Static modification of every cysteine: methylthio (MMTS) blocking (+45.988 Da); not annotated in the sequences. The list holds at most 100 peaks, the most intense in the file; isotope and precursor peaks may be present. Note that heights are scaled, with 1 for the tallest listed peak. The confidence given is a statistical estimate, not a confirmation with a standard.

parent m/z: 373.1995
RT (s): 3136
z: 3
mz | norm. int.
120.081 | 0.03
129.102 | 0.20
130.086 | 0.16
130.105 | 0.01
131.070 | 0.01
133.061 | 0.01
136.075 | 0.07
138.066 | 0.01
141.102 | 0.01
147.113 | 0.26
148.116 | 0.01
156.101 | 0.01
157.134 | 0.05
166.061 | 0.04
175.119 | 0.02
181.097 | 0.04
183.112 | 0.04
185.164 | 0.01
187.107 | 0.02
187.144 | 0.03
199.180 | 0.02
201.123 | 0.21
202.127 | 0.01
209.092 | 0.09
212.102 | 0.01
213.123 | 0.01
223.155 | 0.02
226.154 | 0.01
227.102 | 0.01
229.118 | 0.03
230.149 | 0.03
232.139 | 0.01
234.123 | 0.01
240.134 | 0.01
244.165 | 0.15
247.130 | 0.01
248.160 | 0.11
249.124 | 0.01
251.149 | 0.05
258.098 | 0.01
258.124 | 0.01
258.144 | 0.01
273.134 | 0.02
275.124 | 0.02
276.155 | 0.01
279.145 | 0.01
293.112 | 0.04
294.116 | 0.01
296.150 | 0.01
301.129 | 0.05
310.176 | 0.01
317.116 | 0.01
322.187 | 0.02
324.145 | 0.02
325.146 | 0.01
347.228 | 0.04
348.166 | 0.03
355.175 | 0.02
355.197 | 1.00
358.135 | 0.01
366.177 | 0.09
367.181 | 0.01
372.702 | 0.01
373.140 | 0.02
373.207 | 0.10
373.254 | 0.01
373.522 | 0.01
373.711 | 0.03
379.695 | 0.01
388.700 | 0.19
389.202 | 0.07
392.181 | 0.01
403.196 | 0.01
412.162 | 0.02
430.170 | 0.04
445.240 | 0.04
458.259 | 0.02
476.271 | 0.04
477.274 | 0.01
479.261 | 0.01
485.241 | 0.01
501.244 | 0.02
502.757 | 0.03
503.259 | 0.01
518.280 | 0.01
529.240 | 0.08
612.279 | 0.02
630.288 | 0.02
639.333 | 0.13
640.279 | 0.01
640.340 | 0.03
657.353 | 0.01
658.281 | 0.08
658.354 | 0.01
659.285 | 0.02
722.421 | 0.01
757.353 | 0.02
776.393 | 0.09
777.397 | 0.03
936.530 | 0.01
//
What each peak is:
147.113,y1
248.160,y2
347.228,y3
476.271,y4
639.333,y5
776.393,y6
388.700,y6++
445.240,y7++
502.757,y8++
229.118,b2
479.261,b4
240.134,b4++
129.102,y1-H2O
130.086,y1-NH3
230.149,y2-H2O
458.259,y4-H2O
379.695,y6-H2O++
201.123,a2
366.177,DIH internal
392.181,YEV internal
412.162,HYE-H2O internal
430.170,HYE internal
529.240,DIHY internal
136.075,imm. Y
130.105,y1-H2O isotope
148.116,y1 isotope
202.127,a2 isotope
367.181,DIH internal isotope
389.202,y6++ isotope
477.274,y4 isotope
503.259,y8++ isotope
640.340,y5 isotope
777.397,y6 isotope
Rank 1: LDIHYEVTK 0.99
Mods: none | Theoretical neutral mass: 1116.5815 Da | Cleavages seen: 8 of 8 | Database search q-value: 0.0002 | Precursor neutral mass: 1116.577 Da | Order taken from the database: none

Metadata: The specimen is from Marchantia polymorpha. The protease here was trypsin. The instrument was Orbitrap Exploris 480, and the fragmentation method was HCD.